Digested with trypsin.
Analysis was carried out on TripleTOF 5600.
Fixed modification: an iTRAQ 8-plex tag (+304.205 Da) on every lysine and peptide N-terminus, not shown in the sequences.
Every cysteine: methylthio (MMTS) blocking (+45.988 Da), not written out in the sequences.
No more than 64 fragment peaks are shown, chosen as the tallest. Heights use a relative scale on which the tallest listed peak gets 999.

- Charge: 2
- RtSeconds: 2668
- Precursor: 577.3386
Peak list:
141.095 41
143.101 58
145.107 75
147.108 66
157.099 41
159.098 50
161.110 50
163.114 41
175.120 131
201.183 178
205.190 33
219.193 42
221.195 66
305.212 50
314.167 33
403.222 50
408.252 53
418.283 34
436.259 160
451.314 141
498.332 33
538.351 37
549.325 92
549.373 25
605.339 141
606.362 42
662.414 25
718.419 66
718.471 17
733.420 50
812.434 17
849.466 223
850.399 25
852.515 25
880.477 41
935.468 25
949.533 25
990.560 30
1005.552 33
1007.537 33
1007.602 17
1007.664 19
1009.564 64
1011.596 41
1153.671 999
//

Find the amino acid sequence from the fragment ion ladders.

The precursor is at m/z 577.3386, its charge is 2+, and its neutral mass is 1152.663 Da.

From a start of water plus a proton (19.018), the y ions read from the C-terminal end:
y1 175.120: +156.102 = R
y? 605.339: +430.219 = a gap, left open
y? 718.419: +113.080 = L/I
From: last y ion; to: whole peptide (MH+); difference: 435.25 = M with the terminal +304.21

Start at 1.007 (a proton) and follow the b series from the N-terminus:
b1 436.259: +435.252 = M with the terminal +304.21
b? 733.420: +297.161 = a gap, left open
b? 880.477: +147.057 = F
Subtract the last b ion from the whole peptide (MH+, less water): 255.18 = a mass that would fit R + V

Across the two ladders, b 733.420 to the complement of y 605.339: 184.08 = a mass that would fit P + S
Across the two ladders, b 880.477 to the complement of y 175.120: 99.08 = V

These singly charged ions give only part of the sequence: ML(184.08 Da)FVR. Read L as L or I.

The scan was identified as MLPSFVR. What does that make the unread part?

184.08 Da is PS, whose residues add up to 184.085.
The whole peptide comes to 1152.663 Da, against 1152.663 measured.

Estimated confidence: 95%
Peak identities:
175.120 → y1
605.339 → y5
718.419 → y6
436.259 → b1
733.420 → b4
880.477 → b5
408.252 → a1
1153.671 → p
305.212 → cleaved tag